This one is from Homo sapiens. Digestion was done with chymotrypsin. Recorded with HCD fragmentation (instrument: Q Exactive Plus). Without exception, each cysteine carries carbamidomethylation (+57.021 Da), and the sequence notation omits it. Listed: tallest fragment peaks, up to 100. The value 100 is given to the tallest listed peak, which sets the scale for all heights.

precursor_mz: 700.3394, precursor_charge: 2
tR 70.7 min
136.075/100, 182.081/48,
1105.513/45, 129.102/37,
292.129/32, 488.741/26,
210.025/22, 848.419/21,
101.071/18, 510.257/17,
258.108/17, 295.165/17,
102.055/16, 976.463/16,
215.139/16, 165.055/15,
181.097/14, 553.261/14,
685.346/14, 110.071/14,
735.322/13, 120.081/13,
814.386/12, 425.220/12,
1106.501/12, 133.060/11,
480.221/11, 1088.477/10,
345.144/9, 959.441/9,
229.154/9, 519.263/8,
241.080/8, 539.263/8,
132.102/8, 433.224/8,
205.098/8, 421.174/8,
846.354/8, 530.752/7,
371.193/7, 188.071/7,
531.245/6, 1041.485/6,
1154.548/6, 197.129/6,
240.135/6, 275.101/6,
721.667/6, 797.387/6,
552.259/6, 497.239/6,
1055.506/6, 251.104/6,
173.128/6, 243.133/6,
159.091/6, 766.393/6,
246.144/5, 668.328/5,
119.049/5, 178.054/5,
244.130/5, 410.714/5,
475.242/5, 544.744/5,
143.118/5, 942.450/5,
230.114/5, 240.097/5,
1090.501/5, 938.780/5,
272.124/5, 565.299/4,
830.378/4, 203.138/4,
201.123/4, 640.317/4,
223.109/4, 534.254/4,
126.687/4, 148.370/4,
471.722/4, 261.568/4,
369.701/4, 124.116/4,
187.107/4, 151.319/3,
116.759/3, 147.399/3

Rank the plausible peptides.
YQEKDALQEIY (confidence 0.99)

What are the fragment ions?
y1 = 182.081, y2 = 295.165, y4 = 552.259, b2 = 292.129, b3 = 421.174, b6 = 735.322, b7 = 848.419, b8 = 976.463, b8^2 = 488.741, b9 = 1105.513, b9^2 = 553.261, y4-H2O = 534.254, b2-NH3 = 275.101, b8-NH3 = 959.441, b8-NH3^2 = 480.221, b9-NH3 = 1088.477, b9-NH3^2 = 544.744, int(EI-CO) = 215.139, int(QE-CO) = 230.114, int(QE-H2O) = 240.097, int(EI) = 243.133, int(KD) = 244.130, int(QE) = 258.108, int(LQE) = 371.193, immonium Q = 101.071, immonium E = 102.055, immonium Y = 136.075

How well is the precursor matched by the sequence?
Expected m/z 700.3406; deviation -1.8 ppm.

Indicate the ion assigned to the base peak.
m/z 136.075 corresponds to immonium Y, i.e. the immonium ion of tyrosine.

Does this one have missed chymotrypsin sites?
Yes, 2: after Y1 and L7.

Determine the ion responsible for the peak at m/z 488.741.
You are looking at b8^2 at m/z 488.741, which corresponds to the first 8 residues (YQEKDALQ), charge 2+.